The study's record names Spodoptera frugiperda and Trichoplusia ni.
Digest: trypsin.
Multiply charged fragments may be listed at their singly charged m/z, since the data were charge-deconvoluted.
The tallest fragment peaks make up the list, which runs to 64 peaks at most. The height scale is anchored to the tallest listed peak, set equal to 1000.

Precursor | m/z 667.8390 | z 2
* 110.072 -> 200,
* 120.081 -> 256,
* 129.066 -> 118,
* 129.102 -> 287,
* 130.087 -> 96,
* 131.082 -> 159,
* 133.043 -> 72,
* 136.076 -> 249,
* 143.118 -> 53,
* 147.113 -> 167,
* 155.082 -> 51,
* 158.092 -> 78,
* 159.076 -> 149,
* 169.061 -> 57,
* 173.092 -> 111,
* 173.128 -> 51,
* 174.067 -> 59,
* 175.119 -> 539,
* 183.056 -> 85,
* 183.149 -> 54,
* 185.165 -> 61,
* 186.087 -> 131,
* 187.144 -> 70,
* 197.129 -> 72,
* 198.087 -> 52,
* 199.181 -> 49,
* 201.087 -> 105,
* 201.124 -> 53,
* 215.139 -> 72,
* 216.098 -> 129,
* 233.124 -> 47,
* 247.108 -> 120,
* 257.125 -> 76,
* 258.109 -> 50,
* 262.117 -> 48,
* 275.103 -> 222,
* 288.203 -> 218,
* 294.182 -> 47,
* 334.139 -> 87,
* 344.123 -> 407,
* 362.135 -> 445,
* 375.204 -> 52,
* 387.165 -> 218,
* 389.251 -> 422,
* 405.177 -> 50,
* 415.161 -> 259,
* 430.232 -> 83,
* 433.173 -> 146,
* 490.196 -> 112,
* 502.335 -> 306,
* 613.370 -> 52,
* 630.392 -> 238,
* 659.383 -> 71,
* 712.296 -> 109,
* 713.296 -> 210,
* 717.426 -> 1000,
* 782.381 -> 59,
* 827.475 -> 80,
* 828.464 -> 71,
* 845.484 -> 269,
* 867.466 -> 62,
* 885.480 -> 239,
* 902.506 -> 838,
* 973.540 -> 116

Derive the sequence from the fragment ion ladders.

Since the precursor at m/z 667.8390 has charge 2+, its neutral mass is 1333.663 Da.

y series (read from the C-terminus; start 19.018, water plus a proton):
y1 175.119: +156.101 = R
y2 288.203: +113.084 = L/I
y3 389.251: +101.048 = T
y4 502.335: +113.084 = L/I
y5 630.392: +128.057 = Q
y6 717.426: +87.034 = S
y7 845.484: +128.058 = Q
y8 902.506: +57.022 = G
y9 973.540: +71.034 = A
MH+ - last y ion: 361.13 = a gap, not read here

b ladder (N-terminus first), start = proton (1.007):
b(n) 275.103: +274.096 = a gap, not read here
b(n) 362.135: +87.032 = S
b(n) 433.173: +71.038 = A
b(n) 490.196: +57.023 = G

So far the sequence reads (274.096 Da)SAGQSQLTLR, with masses in place of the unread parts. Read L as L or I.

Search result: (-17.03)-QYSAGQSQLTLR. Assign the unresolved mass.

274.096 = (-17.03)-QY (calculated 274.095)
Peptide mass: 1333.663 Da (calculated).

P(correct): 99%
Peak assignments: 129.066 is int. AG, 131.082 is int. SA-28, 136.076 is imm Y, 158.092 is y1-17, 159.076 is int. SA, 175.119 is y1, 186.087 is int. GQ, 187.144 is int. LT-28, 197.129 is int. LT-18, 198.087 is int. QS-18, 215.139 is int. LT, 216.098 is int. QS, 247.108 is a2, 257.125 is int. AGQ, 275.103 is b2, 288.203 is y2, 334.139 is a3, 344.123 is b3-18, 362.135 is b3, 389.251 is y3, 405.177 is a4, 415.161 is b4-18, 430.232 is int. SQLT, 433.173 is b4, 490.196 is b5, 502.335 is y4, 613.370 is y5-17, 630.392 is y5, 717.426 is y6, 827.475 is y7-18, 828.464 is y7-17, 845.484 is y7, 885.480 is y8-17, 902.506 is y8, 973.540 is y9